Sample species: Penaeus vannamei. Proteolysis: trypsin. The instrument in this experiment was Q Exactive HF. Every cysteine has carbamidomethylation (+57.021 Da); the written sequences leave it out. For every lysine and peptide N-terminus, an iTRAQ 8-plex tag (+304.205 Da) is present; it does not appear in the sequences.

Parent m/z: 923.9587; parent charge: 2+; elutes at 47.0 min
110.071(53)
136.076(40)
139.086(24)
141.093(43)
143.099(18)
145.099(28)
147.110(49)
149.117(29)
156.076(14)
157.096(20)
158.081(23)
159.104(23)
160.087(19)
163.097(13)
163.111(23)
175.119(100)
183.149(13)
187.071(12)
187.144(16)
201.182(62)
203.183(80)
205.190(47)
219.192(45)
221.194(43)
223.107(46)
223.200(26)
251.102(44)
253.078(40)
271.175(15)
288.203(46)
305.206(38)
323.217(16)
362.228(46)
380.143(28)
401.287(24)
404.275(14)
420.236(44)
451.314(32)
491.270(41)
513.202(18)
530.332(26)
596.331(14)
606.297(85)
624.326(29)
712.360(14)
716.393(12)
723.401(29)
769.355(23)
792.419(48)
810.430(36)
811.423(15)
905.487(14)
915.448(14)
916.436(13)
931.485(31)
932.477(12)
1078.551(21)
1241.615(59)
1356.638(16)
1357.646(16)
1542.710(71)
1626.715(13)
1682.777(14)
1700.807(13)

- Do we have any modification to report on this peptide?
  The answer is no.

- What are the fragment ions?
  - immonium Y, 136.08
- y(1), 175.12
- y(2)-NH3, 271.18
- y(2), 288.20
- b(1), 362.23
- y(3), 401.29
- b(2), 491.27
- y(4), 530.33
- b(3), 606.30
- y(6), 716.39
- b(4), 769.36
- precursor-NH3++, 915.45
- b(5), 916.44
- y(9), 931.49
- y(10), 1078.55
- y(11), 1241.62
- y(12), 1356.64
- y(12) isotope, 1357.65

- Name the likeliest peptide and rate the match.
  GEDYFGSAGEELLR
Certainty: 99%
Other contenders: nothing close

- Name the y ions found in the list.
  y1, y2, y3, y4, y6, y9, y10, y11 and y12.